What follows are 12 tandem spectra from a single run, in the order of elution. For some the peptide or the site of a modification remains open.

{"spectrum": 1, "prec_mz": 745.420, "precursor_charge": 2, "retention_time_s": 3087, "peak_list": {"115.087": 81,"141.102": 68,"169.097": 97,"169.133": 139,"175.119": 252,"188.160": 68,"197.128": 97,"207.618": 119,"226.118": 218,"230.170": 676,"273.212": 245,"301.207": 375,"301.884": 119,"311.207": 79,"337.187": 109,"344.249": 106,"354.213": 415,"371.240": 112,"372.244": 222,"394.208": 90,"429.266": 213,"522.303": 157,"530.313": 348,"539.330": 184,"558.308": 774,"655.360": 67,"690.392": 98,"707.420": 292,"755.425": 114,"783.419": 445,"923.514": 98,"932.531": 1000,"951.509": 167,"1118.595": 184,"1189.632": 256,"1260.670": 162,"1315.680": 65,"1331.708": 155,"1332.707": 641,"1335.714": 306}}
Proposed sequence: [+229.1629]-AAGEPQPAPAPVR (99%)
Explained intensity: 81%; Residues the ladder does not order: P7-A8, P9-A10, P11-V12
Annotation: internal PA-CO = 141.102 | internal PA = 169.097 | internal PV-CO = 169.133 | y1 = 175.119 | internal PV = 197.128 | internal PQ = 226.118 | tag ion = 230.170 | a1 = 273.212 | b1 = 301.207 | internal PAPA = 337.187 | a2 = 344.249 | y7++ = 354.213 | y3 = 371.240 | b2 = 372.244 | internal PQPA = 394.208 | b3 = 429.266 | y5-NH3 = 522.303 | a4 = 530.313 | y5 = 539.330 | b4 = 558.308 | b5 = 655.360 | y7-NH3 = 690.392 | y7 = 707.420 | a6 = 755.425 | b6 = 783.419 | a8 = 923.514 | y9 = 932.531 | b8 = 951.509 | y11 = 1118.595 | y12 = 1189.632

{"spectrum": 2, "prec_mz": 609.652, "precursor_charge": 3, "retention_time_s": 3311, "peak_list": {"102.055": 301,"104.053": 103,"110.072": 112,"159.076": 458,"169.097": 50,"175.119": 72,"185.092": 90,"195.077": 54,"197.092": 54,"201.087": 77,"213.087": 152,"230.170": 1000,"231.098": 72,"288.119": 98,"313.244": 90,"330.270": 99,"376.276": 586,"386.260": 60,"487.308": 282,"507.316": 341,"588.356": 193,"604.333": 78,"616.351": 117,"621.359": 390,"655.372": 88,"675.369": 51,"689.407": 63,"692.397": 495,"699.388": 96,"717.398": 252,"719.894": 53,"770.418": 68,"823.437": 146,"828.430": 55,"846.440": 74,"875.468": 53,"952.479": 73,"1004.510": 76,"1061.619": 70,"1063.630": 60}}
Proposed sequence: SAETEK[+229.1629]EMANMK[+229.1629] (99%)
Explained intensity: 84%; Residues the ladder does not order: S1-A2
Annotation: imm(E) = 102.055 | imm(M) = 104.053 | b2 = 159.076 | internal AE = 201.087 | internal ET-H2O = 213.087 | tag ion = 230.170 | internal ET = 231.098 | b3 = 288.119 | y1 = 376.276 | internal EK[+229.1629] = 487.308 | y2 = 507.316 | internal TEK[+229.1629] = 588.356 | y3-NH3 = 604.333 | internal EK[+229.1629]E = 616.351 | y3 = 621.359 | y7++ = 655.372 | y4-NH3 = 675.369 | y4 = 692.397 | internal ETEK[+229.1629] = 717.398 | y8++ = 719.894 | y9++ = 770.418 | y5 = 823.437 | b6 = 875.468 | y6 = 952.479 | b7 = 1004.510

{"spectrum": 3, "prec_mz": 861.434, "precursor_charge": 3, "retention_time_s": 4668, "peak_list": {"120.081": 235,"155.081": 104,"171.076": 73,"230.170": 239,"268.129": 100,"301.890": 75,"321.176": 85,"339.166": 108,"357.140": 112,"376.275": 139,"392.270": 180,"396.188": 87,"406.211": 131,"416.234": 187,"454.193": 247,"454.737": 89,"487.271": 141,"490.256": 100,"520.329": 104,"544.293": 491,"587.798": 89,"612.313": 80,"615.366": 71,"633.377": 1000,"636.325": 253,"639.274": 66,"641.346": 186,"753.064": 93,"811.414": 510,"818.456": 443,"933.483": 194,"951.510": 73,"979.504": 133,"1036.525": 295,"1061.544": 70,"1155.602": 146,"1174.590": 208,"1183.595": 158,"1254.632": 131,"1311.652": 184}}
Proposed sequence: [+229.1629]-GEAGPP[+15.9949]GPAGFAGP[+15.9949]P[+15.9949]GADGQP[+15.9949]GAK[+229.1629] (40%) / none of these (60%)
Annotation: imm(F) = 120.081 | internal GP = 155.081 | internal P[+15.9949]G = 171.076 | tag ion = 230.170 | internal GPP[+15.9949] = 268.129 | internal AGPP[+15.9949] = 339.166 | internal P[+15.9949]GAD = 357.140 | y1 = 376.275 | internal P[+15.9949]GPAG = 396.188 | b2 = 416.234 | b3 = 487.271 | b4 = 544.293 | y11++ = 636.325 | b5 = 641.346 | b7 = 811.414 | a9 = 951.510 | b9 = 979.504 | b10 = 1036.525 | a11 = 1155.602 | b11 = 1183.595 | b12 = 1254.632 | b13 = 1311.652

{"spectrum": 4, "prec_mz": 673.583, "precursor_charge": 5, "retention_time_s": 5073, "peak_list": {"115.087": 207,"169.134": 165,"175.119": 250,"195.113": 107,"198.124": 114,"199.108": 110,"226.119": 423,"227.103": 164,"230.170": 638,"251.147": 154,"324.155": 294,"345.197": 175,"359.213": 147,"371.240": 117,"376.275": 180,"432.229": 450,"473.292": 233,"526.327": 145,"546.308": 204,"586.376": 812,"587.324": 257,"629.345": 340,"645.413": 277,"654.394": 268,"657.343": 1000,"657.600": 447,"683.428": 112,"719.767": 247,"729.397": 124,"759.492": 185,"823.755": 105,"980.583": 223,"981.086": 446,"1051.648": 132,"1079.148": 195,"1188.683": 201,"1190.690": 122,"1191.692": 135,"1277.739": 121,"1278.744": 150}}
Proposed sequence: [+229.1629]-DSPQPPEPQPVPEK[+229.1629]VPEPK[+229.1629]PEPVR at M+3 (85%) / [+229.1629]-DSPQPPEPQ[+0.9840]PVPEK[+229.1629]VPEPK[+229.1629]PEPVR at M+2 (5%)
Explained intensity: 53%; Residues the ladder does not order: P3-Q4, P5-V11, P12-V15, P16-E17, P18-E21, P22-V23
Annotation (top candidate): y1 = 175.119 | tag ion = 230.170 | internal PPE = 324.155 | b1 = 345.197 | y3 = 371.240 | b2 = 432.229 | y7++ = 526.327 | internal EK[+229.1629]V = 586.376 | a4 = 629.345 | b4 = 657.343 | internal VPEK[+229.1629] = 683.428 | y13++ = 980.583 | y13++ isotope = 981.086 | y7 = 1051.648 | y9 = 1277.739 | y9 isotope = 1278.744

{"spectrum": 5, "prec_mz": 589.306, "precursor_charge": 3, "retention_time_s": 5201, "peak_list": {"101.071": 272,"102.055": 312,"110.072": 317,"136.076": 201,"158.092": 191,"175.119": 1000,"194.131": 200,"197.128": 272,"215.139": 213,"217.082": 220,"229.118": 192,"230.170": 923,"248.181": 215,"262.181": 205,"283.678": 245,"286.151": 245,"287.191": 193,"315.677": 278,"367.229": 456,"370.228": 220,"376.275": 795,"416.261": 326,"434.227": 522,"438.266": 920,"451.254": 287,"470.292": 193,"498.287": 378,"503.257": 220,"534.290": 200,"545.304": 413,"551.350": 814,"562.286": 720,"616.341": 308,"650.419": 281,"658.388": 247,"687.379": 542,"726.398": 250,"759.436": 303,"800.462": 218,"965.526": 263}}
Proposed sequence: [+229.1629]-GM[+15.9949]QIDTDTLEIQR at M+1 (99%)
Explained intensity: 46%; Residues the ladder does not order: I4-D7, I11-Q12
Annotation: imm(Q) = 101.071 | imm(E) = 102.055 | y1-NH3 = 158.092 | y1 = 175.119 | tag ion = 230.170 | y2-NH3 = 286.151 | b1 = 287.191 | b2-CH4SO = 370.228 | y3 = 416.261 | b2 = 434.227 | b3-CH4SO = 498.287 | a3 = 534.290 | y4 = 545.304 | b3 = 562.286 | y5 = 658.388 | b5-CH4SO = 726.398 | y6 = 759.436

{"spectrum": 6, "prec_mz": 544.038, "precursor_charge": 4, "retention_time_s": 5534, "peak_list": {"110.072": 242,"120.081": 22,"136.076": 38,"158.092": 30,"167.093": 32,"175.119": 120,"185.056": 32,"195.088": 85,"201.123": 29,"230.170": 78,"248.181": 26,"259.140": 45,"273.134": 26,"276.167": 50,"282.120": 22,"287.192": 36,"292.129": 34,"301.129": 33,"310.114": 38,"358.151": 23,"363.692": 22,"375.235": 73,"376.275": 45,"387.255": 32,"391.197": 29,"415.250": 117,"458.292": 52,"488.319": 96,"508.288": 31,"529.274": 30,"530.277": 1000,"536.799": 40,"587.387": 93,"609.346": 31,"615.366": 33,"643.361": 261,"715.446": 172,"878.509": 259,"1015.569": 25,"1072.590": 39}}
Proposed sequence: [+229.1629]-GQDLIDNN[+0.9840]GHYQVIVTR at M+1 (80%) / [+229.1629]-GQDLIDN[+0.9840]NGHYQVIVTR at M+1 (10%)
Annotation (top candidate): imm(H) = 110.072 | imm(Y) = 136.076 | y1-NH3 = 158.092 | internal GH-CO = 167.093 | y1 = 175.119 | internal GH = 195.088 | internal VT = 201.123 | tag ion = 230.170 | y2-NH3 = 259.140 | internal HY-CO = 273.134 | y2 = 276.167 | b1 = 287.192 | internal YQ = 292.129 | internal HY = 301.129 | internal N[+0.9840]GH = 310.114 | internal GHY = 358.151 | y3 = 375.235 | a2 = 387.255 | internal YQV = 391.197 | b2 = 415.250 | y4 = 488.319 | y8++ = 508.288 | b3 = 530.277 | y9++ = 536.799 | y5 = 587.387 | a4 = 615.366 | b4 = 643.361 | y6 = 715.446 | y7 = 878.509 | y8 = 1015.569 | y9 = 1072.590

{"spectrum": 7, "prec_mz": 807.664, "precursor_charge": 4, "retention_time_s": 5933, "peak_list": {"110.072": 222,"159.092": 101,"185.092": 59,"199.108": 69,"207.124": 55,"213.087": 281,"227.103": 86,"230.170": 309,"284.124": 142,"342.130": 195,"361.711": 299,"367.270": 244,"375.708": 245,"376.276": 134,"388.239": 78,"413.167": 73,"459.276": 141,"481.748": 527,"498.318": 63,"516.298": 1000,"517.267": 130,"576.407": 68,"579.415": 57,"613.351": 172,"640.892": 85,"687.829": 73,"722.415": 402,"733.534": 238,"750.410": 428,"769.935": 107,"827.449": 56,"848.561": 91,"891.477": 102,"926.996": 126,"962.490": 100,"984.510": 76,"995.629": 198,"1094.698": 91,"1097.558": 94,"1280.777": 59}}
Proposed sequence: [+229.1629]-ASAGPHPDAPEDAGADEEWVFDK[+229.1629]K[+229.1629] at M+1 (99%)
Explained intensity: 93%; Residues the ladder does not order: A1-S2, P7-D8, P10-E11, G14-A15
Annotation: imm(H) = 110.072 | imm(W) = 159.092 | internal PD-CO = 185.092 | internal PE-CO = 199.108 | internal PD = 213.087 | internal PE = 227.103 | tag ion = 230.170 | internal PDA = 284.124 | internal PED = 342.130 | y2++ = 367.270 | b6++ = 375.708 | y1 = 376.276 | b2 = 388.239 | internal DAPE = 413.167 | b3 = 459.276 | b8++ = 481.748 | y4++ = 498.318 | b4 = 516.298 | b9++ = 517.267 | b5 = 613.351 | y6++ = 640.892 | b12++ = 687.829 | a6 = 722.415 | y2 = 733.534 | b6 = 750.410 | y8++ = 769.935 | y9++ = 827.449 | y3 = 848.561 | y11++ = 891.477 | y12++ = 926.996 | b8 = 962.490 | y13++ = 984.510 | y4 = 995.629 | y5 = 1094.698 | y15++ = 1097.558 | y6 = 1280.777

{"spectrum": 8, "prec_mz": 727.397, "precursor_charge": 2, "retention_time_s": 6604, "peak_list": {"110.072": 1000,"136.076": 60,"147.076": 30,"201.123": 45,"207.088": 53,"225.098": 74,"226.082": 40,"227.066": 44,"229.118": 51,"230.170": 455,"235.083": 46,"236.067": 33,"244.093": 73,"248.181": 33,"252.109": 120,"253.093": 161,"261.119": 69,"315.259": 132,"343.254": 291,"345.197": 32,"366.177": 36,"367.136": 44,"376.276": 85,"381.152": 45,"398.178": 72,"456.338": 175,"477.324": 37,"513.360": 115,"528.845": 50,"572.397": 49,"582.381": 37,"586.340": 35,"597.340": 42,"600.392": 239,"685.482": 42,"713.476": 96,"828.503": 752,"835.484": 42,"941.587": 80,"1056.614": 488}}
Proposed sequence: [+229.1629]-LLGSLDIDHNQ (99%)
Explained intensity: 89%; Residues the ladder does not order: none
Annotation: imm(H) = 110.072 | y1 = 147.076 | internal SL = 201.123 | internal DH-CO = 225.098 | internal LD = 229.118 | tag ion = 230.170 | y2-NH3 = 244.093 | internal HN = 252.109 | internal DH = 253.093 | y2 = 261.119 | a1 = 315.259 | b1 = 343.254 | internal IDH = 366.177 | internal DHN = 367.136 | y3-NH3 = 381.152 | y3 = 398.178 | b2 = 456.338 | b3 = 513.360 | a4 = 572.397 | b4-H2O = 582.381 | b9++ = 597.340 | b4 = 600.392 | a5 = 685.482 | b5 = 713.476 | b6 = 828.503 | b7 = 941.587 | b8 = 1056.614

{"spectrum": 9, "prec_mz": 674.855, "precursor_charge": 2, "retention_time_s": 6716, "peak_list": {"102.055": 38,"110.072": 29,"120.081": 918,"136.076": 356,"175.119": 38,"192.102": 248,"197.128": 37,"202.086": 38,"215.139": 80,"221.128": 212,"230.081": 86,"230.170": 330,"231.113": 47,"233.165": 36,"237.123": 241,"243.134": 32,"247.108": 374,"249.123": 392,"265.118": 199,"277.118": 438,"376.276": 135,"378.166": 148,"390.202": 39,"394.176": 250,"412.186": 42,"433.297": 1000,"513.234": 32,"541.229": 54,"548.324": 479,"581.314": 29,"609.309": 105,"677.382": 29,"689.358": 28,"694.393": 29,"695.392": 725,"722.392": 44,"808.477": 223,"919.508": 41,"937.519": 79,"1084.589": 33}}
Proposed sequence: YTFEIFDGK[+229.1629] (99%)
Explained intensity: 90%; Residues the ladder does not order: Y1-T2
Annotation: imm(E) = 102.055 | imm(F) = 120.081 | imm(Y) = 136.076 | internal EI-CO = 215.139 | internal TF-CO = 221.128 | tag ion = 230.170 | internal TF-H2O = 231.113 | a2 = 237.123 | internal EI = 243.134 | b2-H2O = 247.108 | internal TF = 249.123 | b2 = 265.118 | internal FE = 277.118 | y1 = 376.276 | internal TFE = 378.166 | internal FEI = 390.202 | b3-H2O = 394.176 | b3 = 412.186 | y2 = 433.297 | a4 = 513.234 | b4 = 541.229 | y3 = 548.324 | y4-H2O = 677.382 | y4 = 695.392 | y5 = 808.477 | y6-H2O = 919.508 | y6 = 937.519 | y7 = 1084.589

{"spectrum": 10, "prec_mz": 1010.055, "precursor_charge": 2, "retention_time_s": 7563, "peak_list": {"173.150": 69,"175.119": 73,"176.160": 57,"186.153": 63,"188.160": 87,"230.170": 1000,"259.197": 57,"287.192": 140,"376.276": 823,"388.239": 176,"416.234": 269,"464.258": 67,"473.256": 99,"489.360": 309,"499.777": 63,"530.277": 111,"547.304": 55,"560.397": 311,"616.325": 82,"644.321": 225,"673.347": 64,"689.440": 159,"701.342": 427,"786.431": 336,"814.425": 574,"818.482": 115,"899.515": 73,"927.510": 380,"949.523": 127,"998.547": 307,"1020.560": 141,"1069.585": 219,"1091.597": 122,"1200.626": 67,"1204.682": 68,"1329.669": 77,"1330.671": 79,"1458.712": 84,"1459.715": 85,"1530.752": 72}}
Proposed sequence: [+229.1629]-GEGGNGLLAAMEEAIK[+229.1629] at M+1 (99%)
Explained intensity: 92%; Residues the ladder does not order: none
Annotation: tag ion = 230.170 | a1 = 259.197 | b1 = 287.192 | y1 = 376.276 | a2 = 388.239 | b2 = 416.234 | b3 = 473.256 | y2 = 489.360 | b4 = 530.277 | y3 = 560.397 | a5 = 616.325 | b5 = 644.321 | a6 = 673.347 | y4 = 689.440 | b6 = 701.342 | a7 = 786.431 | b7 = 814.425 | y5 = 818.482 | a8 = 899.515 | b8 = 927.510 | y6 = 949.523 | b9 = 998.547 | y7 = 1020.560 | b10 = 1069.585 | y8 = 1091.597 | b11 = 1200.626 | y9 = 1204.682 | b12 = 1329.669 | b12 isotope = 1330.671 | b13 = 1458.712 | b13 isotope = 1459.715

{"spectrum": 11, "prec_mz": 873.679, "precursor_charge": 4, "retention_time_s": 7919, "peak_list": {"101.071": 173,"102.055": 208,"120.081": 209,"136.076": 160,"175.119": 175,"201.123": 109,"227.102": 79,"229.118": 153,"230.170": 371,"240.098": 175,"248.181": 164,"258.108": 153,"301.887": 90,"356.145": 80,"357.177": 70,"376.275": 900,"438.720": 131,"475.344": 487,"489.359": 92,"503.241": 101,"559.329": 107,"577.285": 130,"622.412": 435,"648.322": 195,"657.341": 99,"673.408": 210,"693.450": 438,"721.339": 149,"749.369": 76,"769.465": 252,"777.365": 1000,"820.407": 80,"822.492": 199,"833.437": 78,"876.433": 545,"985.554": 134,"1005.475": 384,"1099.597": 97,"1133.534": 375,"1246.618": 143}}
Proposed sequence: [+229.1629]-MSEAEVEQLLSGQEDAN[+0.9840]GC[+57.0215]INYEAFVK[+229.1629] at M+1 (70%) / [+229.1629]-MSEAEVEQLLSGQEDANGC[+57.0215]INYEAFVK[+229.1629] at M+2 (15%) / none of these (15%)
Annotation (top candidate): imm(Q) = 101.071 | imm(E) = 102.055 | imm(F) = 120.081 | imm(Y) = 136.076 | internal LS = 201.123 | internal EV = 229.118 | tag ion = 230.170 | internal EQ-H2O = 240.098 | internal EQ = 258.108 | internal VEQ = 357.177 | y1 = 376.275 | y2 = 475.344 | b3 = 577.285 | y3 = 622.412 | b4 = 648.322 | y4 = 693.450 | a5 = 749.369 | b5 = 777.365 | y5 = 822.492 | b6 = 876.433 | y6 = 985.554 | b7 = 1005.475 | y7 = 1099.597 | b8 = 1133.534 | b9 = 1246.618

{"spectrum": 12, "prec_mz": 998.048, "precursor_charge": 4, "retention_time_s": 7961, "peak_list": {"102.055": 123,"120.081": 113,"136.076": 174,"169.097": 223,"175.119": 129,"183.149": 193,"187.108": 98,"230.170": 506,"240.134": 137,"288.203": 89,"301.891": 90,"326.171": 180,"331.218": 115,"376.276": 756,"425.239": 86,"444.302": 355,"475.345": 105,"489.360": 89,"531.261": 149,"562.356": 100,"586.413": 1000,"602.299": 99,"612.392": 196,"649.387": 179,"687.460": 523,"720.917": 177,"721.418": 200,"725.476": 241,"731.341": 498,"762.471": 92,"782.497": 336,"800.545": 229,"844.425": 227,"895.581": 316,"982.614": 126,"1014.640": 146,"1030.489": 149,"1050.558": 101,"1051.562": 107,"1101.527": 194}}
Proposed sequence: [+229.1629]-DADAEIEGAPAAPLDVVSLDANK[+229.1629]DYIIISWK[+229.1629] at M+2 (90%)
Explained intensity: 41%; Residues the ladder does not order: D1-D3, E7-G8, P10-I27
Annotation: imm(E) = 102.055 | imm(Y) = 136.076 | tag ion = 230.170 | internal APA = 240.134 | internal PLD = 326.171 | y1 = 376.276 | internal PLDV = 425.239 | b3 = 531.261 | y2 = 562.356 | b4 = 602.299 | y3 = 649.387 | b5 = 731.341 | y4 = 762.471 | b6 = 844.425 | b8 = 1030.489 | b9 = 1101.527

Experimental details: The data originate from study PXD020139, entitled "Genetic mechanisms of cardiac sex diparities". The sample material stems from Mus musculus. Recorded for this sample: material: heart; mixed conditions: sexes and strains or genotypes in one TMT set; fraction: 3. Cleaved with trypsin. The measurements used Q Exactive HF as the mass spectrometer and HCD for fragmentation.